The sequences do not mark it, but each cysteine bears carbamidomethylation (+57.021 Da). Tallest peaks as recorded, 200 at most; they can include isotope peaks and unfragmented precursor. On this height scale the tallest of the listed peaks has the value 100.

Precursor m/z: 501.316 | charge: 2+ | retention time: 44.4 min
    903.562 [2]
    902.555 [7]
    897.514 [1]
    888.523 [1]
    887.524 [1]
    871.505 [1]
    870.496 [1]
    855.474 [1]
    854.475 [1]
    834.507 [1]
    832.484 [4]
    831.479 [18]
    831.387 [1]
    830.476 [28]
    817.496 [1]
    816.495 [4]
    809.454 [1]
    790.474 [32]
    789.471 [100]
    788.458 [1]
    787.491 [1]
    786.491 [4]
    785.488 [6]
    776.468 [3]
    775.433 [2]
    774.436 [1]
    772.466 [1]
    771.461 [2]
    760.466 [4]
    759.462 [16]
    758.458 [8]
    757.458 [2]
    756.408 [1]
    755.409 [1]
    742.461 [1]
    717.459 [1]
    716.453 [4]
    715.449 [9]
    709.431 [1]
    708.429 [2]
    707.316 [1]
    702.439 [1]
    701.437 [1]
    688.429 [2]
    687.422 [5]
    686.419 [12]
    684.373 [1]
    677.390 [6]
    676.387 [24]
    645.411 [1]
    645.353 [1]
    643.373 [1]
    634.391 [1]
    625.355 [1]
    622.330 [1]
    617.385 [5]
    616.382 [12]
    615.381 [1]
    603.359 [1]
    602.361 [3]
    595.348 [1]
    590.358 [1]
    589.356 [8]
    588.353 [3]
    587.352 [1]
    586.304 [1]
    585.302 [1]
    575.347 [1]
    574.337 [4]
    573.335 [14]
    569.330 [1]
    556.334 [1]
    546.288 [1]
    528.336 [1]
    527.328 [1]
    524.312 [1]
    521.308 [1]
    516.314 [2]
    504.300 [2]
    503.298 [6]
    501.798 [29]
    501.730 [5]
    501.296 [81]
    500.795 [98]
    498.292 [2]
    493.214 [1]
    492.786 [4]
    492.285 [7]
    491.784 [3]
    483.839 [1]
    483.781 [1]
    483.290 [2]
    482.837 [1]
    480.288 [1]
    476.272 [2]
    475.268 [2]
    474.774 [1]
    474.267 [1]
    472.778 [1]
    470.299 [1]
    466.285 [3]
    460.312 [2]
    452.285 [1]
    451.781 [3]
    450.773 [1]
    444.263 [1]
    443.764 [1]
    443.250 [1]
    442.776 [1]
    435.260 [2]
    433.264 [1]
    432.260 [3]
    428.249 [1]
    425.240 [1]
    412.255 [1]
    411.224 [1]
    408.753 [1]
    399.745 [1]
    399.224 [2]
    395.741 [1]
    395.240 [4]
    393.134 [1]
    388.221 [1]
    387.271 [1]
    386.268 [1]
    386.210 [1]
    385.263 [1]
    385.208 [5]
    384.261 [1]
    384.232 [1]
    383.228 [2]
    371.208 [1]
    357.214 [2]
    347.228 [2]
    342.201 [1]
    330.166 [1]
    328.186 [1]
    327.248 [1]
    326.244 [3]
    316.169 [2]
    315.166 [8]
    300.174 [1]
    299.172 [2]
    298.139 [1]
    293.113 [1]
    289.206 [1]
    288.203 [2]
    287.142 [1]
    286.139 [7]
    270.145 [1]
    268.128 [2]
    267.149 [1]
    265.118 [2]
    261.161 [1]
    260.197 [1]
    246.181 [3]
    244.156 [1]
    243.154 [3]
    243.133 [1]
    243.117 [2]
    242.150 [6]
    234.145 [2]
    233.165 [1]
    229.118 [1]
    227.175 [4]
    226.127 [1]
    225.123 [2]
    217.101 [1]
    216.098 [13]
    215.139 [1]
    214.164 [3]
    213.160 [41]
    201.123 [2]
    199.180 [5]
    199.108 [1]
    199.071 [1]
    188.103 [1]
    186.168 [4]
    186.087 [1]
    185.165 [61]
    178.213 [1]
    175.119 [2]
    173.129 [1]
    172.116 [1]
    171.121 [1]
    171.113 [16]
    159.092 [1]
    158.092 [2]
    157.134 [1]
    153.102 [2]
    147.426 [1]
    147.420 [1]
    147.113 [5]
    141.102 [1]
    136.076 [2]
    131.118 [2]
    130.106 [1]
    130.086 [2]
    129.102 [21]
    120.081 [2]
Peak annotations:
ion	m/z
y1 +K	147.11
y2 +S	234.15
y3 +L	347.23
y4 +L	460.31
y5 +E	589.36
y6 +S	676.39
y7 +L	789.47
y7++	395.24
y8 +I	902.56
y8++	451.78
b2 +VI	213.16
b3 +L	326.24
y1-H2O	129.10
y1-NH3	130.09
y7-H2O	771.46
y8-H2O++	442.78
b5-H2O	524.31
a2	185.17
int. LS-CO	173.13
int. IL-CO	199.18
int. LS	201.12
int. EL-CO	215.14
int. EL-H2O	225.12
int. IL	227.18
int. EL	243.13
int. LSE	330.17
int. ILSE	443.25
y1-H2O isotope	130.11
a2 isotope	186.17
b2 isotope	214.16
int. EL-H2O isotope	226.13
b3 isotope	327.25
y7++ isotope	395.74
y8++ isotope	452.29
y5 isotope	590.36
y6 isotope	677.39
y7-H2O isotope	772.47
y7 isotope	790.47
y8 isotope	903.56
Peptide call: VILSELLSK
Conf.: 99%
Mods: none
Elemental formula: C46H84N10O14
Intensity explained: 38%
Bonds covered: 8 of 8
Stretches of unproven order: none

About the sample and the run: Fragmentation: HCD. No biological sample was used; the peptides were synthesised.